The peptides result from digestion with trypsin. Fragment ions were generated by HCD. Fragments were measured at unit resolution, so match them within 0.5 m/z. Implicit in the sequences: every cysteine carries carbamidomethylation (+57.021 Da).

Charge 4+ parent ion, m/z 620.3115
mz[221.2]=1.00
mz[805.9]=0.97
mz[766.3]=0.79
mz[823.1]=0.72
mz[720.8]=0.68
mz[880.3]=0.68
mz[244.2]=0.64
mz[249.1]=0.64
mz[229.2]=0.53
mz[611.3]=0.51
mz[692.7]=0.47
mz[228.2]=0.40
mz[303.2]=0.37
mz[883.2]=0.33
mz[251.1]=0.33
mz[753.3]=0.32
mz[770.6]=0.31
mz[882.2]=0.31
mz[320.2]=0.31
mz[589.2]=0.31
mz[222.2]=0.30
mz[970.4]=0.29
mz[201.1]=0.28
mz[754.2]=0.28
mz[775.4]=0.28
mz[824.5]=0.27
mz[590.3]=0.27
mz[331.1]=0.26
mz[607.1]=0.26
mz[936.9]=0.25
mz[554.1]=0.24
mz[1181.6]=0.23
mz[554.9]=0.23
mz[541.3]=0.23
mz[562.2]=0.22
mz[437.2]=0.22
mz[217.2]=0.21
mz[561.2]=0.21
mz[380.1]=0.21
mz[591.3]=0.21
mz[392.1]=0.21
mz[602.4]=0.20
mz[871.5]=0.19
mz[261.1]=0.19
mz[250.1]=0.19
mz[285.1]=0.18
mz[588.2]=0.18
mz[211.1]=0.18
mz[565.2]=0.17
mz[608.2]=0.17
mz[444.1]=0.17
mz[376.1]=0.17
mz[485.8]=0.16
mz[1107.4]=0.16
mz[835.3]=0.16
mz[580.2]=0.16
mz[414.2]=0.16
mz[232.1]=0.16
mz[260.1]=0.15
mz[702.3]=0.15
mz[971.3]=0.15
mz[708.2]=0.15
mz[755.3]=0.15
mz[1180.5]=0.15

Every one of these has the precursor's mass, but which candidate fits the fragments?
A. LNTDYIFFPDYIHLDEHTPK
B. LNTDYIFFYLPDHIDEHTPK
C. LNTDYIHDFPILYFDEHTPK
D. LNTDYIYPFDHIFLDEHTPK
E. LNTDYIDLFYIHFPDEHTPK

It's E: LNTDYIDLFYIHFPDEHTPK.

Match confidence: good, 90%
Peaks accounted for: 766.3 y12^2 | 880.3 y14^2 | 244.2 y2 | 611.3 y5 | 692.7 y11^2 | 228.2 b2 | 589.2 b5-H2O | 970.4 y8 | 607.1 b5 | 936.9 y15^2 | 211.1 b2-NH3 | 444.1 b4 | 485.8 y8^2 | 1107.4 y9 | 835.3 b7 | 702.3 b6-H2O | 971.3 y8 isotope